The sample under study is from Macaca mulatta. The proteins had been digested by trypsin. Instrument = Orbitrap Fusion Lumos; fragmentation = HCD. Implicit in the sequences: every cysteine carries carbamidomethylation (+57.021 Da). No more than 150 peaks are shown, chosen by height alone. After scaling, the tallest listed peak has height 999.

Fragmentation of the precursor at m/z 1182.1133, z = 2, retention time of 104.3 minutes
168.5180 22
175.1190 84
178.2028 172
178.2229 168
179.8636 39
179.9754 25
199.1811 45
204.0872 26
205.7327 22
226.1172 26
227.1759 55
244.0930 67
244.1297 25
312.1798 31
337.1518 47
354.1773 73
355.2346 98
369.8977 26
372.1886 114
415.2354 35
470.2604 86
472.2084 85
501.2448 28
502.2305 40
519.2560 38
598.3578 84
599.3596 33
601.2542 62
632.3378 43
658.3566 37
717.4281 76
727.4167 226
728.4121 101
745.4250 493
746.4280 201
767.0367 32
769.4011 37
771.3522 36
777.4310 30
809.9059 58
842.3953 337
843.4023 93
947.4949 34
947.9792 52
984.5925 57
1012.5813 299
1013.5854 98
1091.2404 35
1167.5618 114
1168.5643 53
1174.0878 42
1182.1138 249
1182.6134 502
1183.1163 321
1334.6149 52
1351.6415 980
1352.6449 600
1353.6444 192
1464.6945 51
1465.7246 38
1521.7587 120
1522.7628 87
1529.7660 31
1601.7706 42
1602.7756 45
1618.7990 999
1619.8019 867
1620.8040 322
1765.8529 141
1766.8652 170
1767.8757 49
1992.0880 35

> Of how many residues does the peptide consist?
Peptide length = 21 residues.

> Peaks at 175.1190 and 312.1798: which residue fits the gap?
Gap of 137.0608 observed, consistent with residue mass 137.0589 for histidine (H).

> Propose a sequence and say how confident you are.
LLQDKFPGIPSPLDAAVECHR
Posterior probability: 99%

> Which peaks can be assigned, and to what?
[(175.1190, "y1"), (199.1811, "a2"), (227.1759, "b2"), (244.0930, "int QD"), (244.1297, "int DK"), (312.1798, "y2"), (355.2346, "b3"), (372.1886, "int QDK"), (415.2354, "int FPGI"), (470.2604, "b4"), (472.2084, "y3"), (519.2560, "int QDKF"), (598.3578, "b5"), (599.3596, "b5 isotope"), (601.2542, "y4"), (717.4281, "a6"), (727.4167, "b6-H2O"), (745.4250, "b6"), (746.4280, "b6 isotope"), (771.3522, "y6"), (809.9059, "y15²⁺"), (842.3953, "y7"), (843.4023, "y7 isotope"), (947.4949, "y17²⁺"), (984.5925, "a9"), (1012.5813, "b9"), (1013.5854, "b9 isotope"), (1167.5618, "y10"), (1168.5643, "y10 isotope"), (1182.1138, "precursor²⁺"), (1182.6134, "precursor²⁺ isotope"), (1183.1163, "precursor²⁺ 2nd isotope"), (1334.6149, "y12-NH3"), (1351.6415, "y12"), (1352.6449, "y12 isotope"), (1353.6444, "y12 2nd isotope"), (1521.7587, "y14"), (1522.7628, "y14 isotope"), (1601.7706, "y15-NH3"), (1602.7756, "y15-NH3 isotope"), (1618.7990, "y15"), (1619.8019, "y15 isotope"), (1620.8040, "y15 2nd isotope"), (1765.8529, "y16"), (1766.8652, "y16 isotope"), (1767.8757, "y16 2nd isotope")]

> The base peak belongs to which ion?
The peak at m/z 1618.7990 is y15: the last 15 residues (PGIPSPLDAAVECHR), charge 1+.

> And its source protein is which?
Hemopexin (EGK_06541, G7NE15), residues 131 to 151; it is shared, with other genes numbering 1.